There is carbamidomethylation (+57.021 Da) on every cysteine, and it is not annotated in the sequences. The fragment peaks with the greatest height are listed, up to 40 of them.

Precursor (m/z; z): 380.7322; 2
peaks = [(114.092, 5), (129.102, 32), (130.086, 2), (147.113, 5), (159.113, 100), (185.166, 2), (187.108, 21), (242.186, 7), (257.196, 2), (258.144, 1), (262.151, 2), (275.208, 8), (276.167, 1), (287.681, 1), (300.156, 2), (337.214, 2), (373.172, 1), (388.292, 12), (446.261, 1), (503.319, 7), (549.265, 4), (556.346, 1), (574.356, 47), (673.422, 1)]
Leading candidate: SVADIKK (confidence 99%)
Modified residues: none
Elemental formula: C33H61N9O11
Share of listed intensity explained: 94%
Cleavages seen: 6 of 6
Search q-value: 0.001
Measured neutral mass: 759.450 Da
Peak assignments: y1-H2O+ = 129.10 | y1-NH3+ = 130.09 | y1+ = 147.11 | a2+ = 159.11 | b2+ = 187.11 | int IK = 242.19 | y2-H2O+ = 257.20 | b3+ = 258.14 | y2+ = 275.21 | y5++ = 287.68 | int ADI = 300.16 | y6++ = 337.21 | b4+ = 373.17 | y3+ = 388.29 | y4+ = 503.32 | y5-H2O+ = 556.35 | y5+ = 574.36 | y6+ = 673.42

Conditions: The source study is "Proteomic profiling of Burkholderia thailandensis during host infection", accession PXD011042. Organisms in this study: Homo sapiens and Burkholderia thailandensis. Conditions of this sample: extract: total lysate (input); fraction: gel band 10. Enzyme used for proteolysis: trypsin. Note that the instrument was Q Exactive.